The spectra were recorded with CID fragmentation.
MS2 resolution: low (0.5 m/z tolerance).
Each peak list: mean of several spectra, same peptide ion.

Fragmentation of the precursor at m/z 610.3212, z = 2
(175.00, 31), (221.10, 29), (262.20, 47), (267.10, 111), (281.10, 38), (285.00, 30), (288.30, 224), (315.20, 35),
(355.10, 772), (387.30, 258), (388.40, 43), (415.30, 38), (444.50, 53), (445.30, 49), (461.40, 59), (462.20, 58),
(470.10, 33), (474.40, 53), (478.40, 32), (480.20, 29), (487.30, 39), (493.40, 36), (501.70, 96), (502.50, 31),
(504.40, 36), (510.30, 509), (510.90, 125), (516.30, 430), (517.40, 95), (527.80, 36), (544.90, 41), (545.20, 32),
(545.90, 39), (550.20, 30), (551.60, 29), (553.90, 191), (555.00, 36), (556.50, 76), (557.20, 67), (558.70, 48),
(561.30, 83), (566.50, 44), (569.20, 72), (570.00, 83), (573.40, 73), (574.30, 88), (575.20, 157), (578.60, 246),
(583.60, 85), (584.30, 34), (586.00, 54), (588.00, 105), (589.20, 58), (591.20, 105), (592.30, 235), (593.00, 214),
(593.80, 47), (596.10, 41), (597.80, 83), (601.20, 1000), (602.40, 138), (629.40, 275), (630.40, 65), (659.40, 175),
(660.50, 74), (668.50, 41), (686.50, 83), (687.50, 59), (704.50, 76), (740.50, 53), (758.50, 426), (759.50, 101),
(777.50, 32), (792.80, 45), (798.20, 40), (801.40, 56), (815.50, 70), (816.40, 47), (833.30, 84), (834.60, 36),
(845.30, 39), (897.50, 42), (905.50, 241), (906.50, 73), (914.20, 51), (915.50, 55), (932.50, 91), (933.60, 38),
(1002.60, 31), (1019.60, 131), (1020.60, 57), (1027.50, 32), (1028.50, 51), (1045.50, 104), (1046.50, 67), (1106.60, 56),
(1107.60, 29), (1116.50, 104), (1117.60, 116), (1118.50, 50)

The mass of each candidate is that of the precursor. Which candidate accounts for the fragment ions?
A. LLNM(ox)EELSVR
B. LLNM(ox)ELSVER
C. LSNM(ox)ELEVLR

C, that is, LSNM(ox)ELEVLR. Counting the matched b and y ions gives 5 for A, 4 for B and 18 for C.

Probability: 99%
Identified fragments: {"precursor-H2O²⁺": 601.20, "y8²⁺": 510.30, "y4": 516.30, "y6": 758.50, "y5": 629.40, "y3": 387.30, "y7": 905.50, "y2": 288.30, "y9²⁺": 553.90, "y8": 1019.60, "b5": 591.20, "b9": 1045.50, "y6 13C": 759.50, "y4 13C": 517.40, "b8": 932.50, "b5-NH3": 574.30, "b7": 833.30, "y7 13C": 906.50, "b9 13C": 1046.50, "y5 13C": 630.40, "y8 13C": 1020.60, "y9": 1106.60, "b8-NH3": 915.50, "y6-H2O": 740.50, "b9-NH3": 1028.50, "y3 13C": 388.40, "b8 13C": 933.60, "b3": 315.20, "b9-H2O": 1027.50, "y8-NH3": 1002.60, "y9 13C": 1107.60}